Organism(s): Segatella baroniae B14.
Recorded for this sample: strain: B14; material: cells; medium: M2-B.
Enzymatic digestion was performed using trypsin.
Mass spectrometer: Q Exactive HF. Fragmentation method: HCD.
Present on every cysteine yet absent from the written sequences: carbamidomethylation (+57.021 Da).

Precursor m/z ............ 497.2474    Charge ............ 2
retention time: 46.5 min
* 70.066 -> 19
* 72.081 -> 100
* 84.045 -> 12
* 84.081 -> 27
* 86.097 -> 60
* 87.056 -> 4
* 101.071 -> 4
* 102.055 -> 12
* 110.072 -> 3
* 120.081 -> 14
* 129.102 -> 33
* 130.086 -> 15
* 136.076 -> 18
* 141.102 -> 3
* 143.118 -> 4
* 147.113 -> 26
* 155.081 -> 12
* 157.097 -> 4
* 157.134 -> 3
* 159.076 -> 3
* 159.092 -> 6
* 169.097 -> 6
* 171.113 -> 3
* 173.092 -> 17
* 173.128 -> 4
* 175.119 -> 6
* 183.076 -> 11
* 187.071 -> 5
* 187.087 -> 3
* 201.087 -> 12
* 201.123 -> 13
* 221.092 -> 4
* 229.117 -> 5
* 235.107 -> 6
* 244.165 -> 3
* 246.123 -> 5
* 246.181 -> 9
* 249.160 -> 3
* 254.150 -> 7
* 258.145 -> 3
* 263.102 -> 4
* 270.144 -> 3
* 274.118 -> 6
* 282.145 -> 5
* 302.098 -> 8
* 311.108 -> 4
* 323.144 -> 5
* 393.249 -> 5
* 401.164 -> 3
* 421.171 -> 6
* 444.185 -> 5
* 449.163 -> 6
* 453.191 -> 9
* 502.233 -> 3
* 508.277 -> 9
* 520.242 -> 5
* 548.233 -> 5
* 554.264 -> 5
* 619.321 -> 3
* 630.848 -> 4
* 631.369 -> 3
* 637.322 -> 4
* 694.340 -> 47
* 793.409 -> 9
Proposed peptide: EAVGEDFVK - 99%
Modifications: none
Explained intensity: 62%
Bonds covered: 7 of 8
Neutral mass: 992.480 Da
Residues the ladder does not order: E1-A2
Fragment ions:
147.113: y1
246.181: y2
393.249: y3
508.277: y4
637.322: y5
694.340: y6
793.409: y7
201.087: b2
129.102: y1-H2O
130.086: y1-NH3
183.076: b2-H2O
282.145: b3-H2O
102.055: a1
173.092: a2
143.118: internal AV-CO
157.097: internal VG
159.076: internal GE-CO
171.113: internal AV
187.071: internal GE
235.107: internal DF-CO
263.102: internal DF
302.098: internal GED
401.164: internal VGED
449.163: internal GEDF
72.081: immonium V
84.045: immonium E-H2O
84.081: immonium K-NH3
120.081: immonium F